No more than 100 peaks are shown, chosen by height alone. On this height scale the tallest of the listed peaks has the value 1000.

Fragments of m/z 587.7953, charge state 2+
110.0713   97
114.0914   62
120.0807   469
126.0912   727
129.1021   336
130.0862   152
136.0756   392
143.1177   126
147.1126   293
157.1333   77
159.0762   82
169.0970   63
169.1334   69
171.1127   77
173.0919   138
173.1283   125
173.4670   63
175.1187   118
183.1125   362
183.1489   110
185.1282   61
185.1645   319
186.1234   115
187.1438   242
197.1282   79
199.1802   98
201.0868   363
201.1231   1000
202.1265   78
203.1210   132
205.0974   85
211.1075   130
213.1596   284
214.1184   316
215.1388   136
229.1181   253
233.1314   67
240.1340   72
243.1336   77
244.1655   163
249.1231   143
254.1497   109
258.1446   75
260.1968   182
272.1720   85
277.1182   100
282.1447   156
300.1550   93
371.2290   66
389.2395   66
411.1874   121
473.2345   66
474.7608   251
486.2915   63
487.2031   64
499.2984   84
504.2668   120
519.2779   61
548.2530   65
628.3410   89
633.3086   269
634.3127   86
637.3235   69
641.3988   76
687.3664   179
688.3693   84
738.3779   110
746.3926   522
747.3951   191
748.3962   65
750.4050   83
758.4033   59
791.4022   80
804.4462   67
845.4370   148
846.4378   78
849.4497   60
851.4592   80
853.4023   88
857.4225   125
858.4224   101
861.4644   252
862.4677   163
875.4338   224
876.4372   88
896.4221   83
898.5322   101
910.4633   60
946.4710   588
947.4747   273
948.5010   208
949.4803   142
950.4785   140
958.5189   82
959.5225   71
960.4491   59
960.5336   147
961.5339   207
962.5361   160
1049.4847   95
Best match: EVAELEDEIK
Confidence: very high, 99%
Mods: none
Formula: C50H83N11O21
Precursor mass error: -0.4 ppm
Residues the ladder does not order: E1-V2
Annotated peaks: 147.1126 -> y1, 260.1968 -> y2, 389.2395 -> y3, 504.2668 -> y4, 633.3086 -> y5, 746.3926 -> y6, 875.4338 -> y7, 946.4710 -> y8, 229.1181 -> b2, 300.1550 -> b3, 129.1021 -> y1-H2O, 130.0862 -> y1-NH3, 371.2290 -> y3-H2O, 857.4225 -> y7-H2O, 211.1075 -> b2-H2O, 282.1447 -> b3-H2O, 411.1874 -> b4-H2O, 201.1231 -> a2, 487.2031 -> internal ELED, 202.1265 -> a2 iso1, 634.3127 -> y5 iso1, 747.3951 -> y6 iso1, 748.3962 -> y6 iso2, 858.4224 -> y7-H2O iso1, 876.4372 -> y7 iso1, 947.4747 -> y8 iso1

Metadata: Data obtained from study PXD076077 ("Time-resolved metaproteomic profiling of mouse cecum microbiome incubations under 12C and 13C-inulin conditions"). Proteins were subjected to digestion with trypsin. Tandem mass spectra were obtained on Orbitrap Fusion by means of HCD fragmentation.